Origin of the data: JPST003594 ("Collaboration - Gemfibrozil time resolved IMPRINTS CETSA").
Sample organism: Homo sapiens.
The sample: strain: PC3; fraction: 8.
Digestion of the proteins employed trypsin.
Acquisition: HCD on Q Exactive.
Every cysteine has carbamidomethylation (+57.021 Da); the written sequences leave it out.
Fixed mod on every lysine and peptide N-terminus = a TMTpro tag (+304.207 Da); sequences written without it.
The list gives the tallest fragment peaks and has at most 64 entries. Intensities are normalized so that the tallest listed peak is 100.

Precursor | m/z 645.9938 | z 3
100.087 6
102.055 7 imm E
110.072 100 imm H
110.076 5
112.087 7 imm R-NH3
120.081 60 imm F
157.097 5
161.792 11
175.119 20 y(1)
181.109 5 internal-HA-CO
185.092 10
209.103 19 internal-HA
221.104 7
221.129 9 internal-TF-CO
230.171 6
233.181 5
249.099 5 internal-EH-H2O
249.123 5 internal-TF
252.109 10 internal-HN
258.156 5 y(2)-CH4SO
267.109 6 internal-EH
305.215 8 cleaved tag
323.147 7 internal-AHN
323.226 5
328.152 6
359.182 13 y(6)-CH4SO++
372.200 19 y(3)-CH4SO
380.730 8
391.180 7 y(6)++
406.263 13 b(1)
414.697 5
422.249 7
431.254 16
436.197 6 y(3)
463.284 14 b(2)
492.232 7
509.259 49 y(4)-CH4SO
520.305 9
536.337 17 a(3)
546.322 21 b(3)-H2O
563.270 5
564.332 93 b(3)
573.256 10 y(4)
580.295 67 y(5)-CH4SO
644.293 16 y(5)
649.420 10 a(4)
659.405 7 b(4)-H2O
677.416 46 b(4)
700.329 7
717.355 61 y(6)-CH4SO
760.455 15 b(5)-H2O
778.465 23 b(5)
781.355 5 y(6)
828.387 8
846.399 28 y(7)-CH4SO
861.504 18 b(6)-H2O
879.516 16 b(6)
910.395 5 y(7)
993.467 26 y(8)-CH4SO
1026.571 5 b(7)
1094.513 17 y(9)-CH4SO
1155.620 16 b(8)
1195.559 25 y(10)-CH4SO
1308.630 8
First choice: TGTITTFEHAHNM[+15.9949]R (firm)
Modified residues: oxidation on M13
Calculated mass: 1934.9593 Da
Mass error: +0.1 ppm
Protein match: Elongation factor 2 (EEF2, P13639)
Location: 482-495
Precursor neutral mass: 1934.960 Da